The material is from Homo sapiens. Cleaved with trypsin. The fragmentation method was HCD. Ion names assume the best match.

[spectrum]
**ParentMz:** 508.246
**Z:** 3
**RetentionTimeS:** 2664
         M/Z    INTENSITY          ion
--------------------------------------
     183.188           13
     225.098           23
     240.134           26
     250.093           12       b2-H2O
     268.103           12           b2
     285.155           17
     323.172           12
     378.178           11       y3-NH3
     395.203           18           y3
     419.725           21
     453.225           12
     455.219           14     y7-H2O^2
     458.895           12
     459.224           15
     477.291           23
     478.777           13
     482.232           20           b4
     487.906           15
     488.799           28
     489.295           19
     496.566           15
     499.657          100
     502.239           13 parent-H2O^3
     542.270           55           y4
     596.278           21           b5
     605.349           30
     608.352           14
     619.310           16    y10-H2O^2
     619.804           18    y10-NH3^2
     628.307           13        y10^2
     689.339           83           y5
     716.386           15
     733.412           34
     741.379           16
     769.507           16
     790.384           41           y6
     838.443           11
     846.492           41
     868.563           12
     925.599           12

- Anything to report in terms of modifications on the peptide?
  Yes, report carbamylation on the N-terminus.

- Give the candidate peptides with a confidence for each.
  {"[Carbamyl]-SHTLNHTFFYGR": "confident"}